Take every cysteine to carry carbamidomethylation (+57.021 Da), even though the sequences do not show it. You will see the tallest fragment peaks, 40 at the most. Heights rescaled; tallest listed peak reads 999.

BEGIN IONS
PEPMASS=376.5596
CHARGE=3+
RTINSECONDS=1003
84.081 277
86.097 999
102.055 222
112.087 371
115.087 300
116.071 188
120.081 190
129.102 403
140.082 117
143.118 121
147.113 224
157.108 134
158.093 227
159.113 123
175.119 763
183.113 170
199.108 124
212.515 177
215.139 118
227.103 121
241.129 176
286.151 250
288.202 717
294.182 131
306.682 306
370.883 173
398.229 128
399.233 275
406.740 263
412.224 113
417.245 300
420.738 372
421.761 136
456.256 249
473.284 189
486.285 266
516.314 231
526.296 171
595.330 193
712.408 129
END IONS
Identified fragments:
imm(L/I)	86.097
y1	175.119
y2	288.202
b7++	420.738
imm(R-NH3)	112.087
b5++	306.682
y3	417.245
b3	399.233
y8++	486.285
b2	286.151
b4	456.256
y4	516.314
y1-NH3	158.093
imm(E)	102.055
b5-NH3	595.330
p-NH3+++	370.883
y7++	421.761
y1-H2O	157.108
y6-NH3	712.408
b7-NH3++	412.224
Call: RELGRVEIR
ID confidence: 0.99
Formula: C47H86N18O14; Precursor mass error: -0.1 ppm; Explained intensity: 63%; Backbone bonds with an ion: 8 of 8; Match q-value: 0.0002; Precursor neutral mass: 1126.657 Da; Order not fixed by the main ion series: none

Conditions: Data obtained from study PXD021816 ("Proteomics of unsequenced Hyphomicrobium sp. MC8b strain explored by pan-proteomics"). The sample was prepared from Hyphomicrobium sp. MC8b. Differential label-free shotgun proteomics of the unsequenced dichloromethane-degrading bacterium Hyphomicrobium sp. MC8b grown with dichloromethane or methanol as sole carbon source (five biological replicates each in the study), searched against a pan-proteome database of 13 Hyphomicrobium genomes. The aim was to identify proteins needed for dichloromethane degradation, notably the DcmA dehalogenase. Sample details: strain: MC8b; material: cells; medium: mineral minimal medium; time: exponential phase; genome: PRJEB40967. Cleaved with trypsin. What were the spectra measured on? Q Exactive HF.